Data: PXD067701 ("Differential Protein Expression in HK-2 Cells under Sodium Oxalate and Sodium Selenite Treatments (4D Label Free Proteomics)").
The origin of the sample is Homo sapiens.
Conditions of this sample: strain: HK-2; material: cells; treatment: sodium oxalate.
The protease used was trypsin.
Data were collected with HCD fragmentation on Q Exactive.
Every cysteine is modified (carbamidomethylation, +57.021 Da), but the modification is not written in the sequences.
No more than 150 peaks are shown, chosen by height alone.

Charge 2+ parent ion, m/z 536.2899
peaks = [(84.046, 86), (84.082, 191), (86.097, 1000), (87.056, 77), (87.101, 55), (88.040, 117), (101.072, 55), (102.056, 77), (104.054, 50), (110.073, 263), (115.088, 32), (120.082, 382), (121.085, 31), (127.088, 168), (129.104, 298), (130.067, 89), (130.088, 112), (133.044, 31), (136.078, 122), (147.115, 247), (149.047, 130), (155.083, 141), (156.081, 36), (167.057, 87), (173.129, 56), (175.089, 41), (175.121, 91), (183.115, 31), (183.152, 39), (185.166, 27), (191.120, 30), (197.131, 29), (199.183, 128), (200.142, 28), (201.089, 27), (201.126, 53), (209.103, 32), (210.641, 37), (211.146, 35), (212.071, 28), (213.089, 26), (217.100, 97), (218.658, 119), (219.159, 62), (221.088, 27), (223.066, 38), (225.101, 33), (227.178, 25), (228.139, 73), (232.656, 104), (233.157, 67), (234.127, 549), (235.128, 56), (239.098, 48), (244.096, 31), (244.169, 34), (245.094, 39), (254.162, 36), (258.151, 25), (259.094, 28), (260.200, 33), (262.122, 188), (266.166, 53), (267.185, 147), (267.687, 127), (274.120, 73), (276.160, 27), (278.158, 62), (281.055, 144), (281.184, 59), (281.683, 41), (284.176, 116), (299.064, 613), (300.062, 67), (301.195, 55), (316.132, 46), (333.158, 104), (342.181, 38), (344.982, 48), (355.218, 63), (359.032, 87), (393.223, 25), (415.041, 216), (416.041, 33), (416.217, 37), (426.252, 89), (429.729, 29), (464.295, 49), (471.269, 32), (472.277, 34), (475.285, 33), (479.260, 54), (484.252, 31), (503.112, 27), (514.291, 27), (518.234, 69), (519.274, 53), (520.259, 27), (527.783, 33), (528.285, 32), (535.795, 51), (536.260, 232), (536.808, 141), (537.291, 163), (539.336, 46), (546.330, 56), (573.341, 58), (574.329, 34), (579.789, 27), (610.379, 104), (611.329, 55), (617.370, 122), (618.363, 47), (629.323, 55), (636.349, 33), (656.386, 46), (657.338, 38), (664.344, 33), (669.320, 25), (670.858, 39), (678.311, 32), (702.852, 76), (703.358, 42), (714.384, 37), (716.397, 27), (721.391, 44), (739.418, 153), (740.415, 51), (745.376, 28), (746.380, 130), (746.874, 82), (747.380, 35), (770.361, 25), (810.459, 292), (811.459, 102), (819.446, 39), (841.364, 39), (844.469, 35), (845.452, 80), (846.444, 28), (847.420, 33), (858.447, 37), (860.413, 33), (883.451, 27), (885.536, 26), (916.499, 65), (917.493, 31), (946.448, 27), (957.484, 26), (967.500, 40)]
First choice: NFAEALAAHK
P(correct): 0.99
Monoisotopic mass: 1070.5509 Da | Precursor mass error: +13.4 ppm | Backbone bonds with an ion: 8 of 9 | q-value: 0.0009 | From protein: Protein disulfide-isomerase (P4HB, P07237) | Location: 33-42 | Species: Homo sapiens
Peak annotations: 147.115 [y1] | 284.176 [y2] | 355.218 [y3] | 426.252 [y4] | 539.336 [y5] | 610.379 [y6] | 739.418 [y7] | 810.459 [y8] | 262.122 [b2] | 333.158 [b3] | 129.104 [y1-H2O] | 130.088 [y1-NH3] | 266.166 [y2-H2O] | 245.094 [b2-NH3] | 316.132 [b3-NH3] | 87.056 [a1] | 234.127 [a2] | 527.783 [precursor-NH3 2+] | 84.046 [immonium E-H2O] | 84.082 [immonium K-NH3] | 86.097 [immonium L/I] | 102.056 [immonium E] | 110.073 [immonium H] | 120.082 [immonium F] | 87.101 [immonium L/I isotope] | 121.085 [immonium F isotope] | 235.128 [a2 isotope] | 528.285 [precursor-NH3 2+ isotope] | 811.459 [y8 isotope]